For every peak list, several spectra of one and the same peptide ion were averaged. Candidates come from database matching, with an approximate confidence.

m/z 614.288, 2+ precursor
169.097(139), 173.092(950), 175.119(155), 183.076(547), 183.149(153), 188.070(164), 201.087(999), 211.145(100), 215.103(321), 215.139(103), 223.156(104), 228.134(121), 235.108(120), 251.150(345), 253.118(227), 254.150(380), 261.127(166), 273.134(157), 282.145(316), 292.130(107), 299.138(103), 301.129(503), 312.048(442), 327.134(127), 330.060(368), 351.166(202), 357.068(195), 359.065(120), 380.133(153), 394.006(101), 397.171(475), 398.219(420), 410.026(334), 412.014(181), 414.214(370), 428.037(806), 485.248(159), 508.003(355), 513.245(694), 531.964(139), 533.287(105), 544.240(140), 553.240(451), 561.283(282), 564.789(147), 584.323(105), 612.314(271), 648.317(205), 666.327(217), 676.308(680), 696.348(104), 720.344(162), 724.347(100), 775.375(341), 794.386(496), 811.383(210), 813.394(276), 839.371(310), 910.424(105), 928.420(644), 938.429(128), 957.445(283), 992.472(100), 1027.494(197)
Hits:
#1 EAVDFLHYYA (0.99)
Theoretical neutral mass: 1226.5608 Da | Matched intensity: 45%
Peak identities: 253.12: y2, 553.24: y4, 666.33: y5, 813.39: y6, 928.42: y7, 1027.49: y8, 201.09: b2, 235.11: y2-H2O, 183.08: b2-H2O, 282.15: b3-H2O, 397.17: b4-H2O, 544.24: b5-H2O, 794.39: b7-H2O, 957.45: b8-H2O, 173.09: a2, 398.22: int FLH, 414.21: int LHY, 513.25: int DFLH, 561.28: int FLHY

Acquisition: Taxon: Escherichia coli. Frag. method: HCD.